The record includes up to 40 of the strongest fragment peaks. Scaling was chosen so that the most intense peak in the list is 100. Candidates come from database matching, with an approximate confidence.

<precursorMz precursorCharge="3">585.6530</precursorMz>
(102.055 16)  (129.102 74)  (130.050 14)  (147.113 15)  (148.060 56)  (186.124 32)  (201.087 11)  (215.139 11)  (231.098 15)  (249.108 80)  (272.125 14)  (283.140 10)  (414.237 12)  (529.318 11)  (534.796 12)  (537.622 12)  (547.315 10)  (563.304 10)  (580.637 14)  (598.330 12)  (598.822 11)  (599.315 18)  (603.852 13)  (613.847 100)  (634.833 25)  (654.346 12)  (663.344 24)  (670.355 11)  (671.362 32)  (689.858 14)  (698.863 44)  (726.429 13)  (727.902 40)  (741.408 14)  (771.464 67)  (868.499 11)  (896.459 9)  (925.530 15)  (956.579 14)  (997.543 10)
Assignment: TRTRDELAAETAPPVK 70% / DGKLDPVIGRASEIER 10% / something unlisted 20%
Different peptides fit this precursor.
Measured neutral mass: 1753.937 Da
Fragment ions (first sequence): Imm-E (102.055) | y1-18 (129.102) | y1 (147.113) | y11^2 (563.304) | y13-18^2 (689.858) | y13^2 (698.863) | y7 (741.408)
Likely co-fragmented peptide: AALRDAKAAEAEAAGITE, 3+, precursor 586.64. Ions: y1 (148.060) | y2 (249.108) | b6 (598.330) | b7 (726.429) | b9 (868.499) | b10 (997.543)

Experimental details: Organism of origin: Akkermansia muciniphila ATCC BAA-835. Recorded for this sample: strain: MucT (ATCC BAA-835); material: cells; medium: basal medium; treatment: vehicle control; time: 12 h. Proteins were digested with trypsin. Note that the data were acquired on Orbitrap Exploris 480 with HCD fragmentation.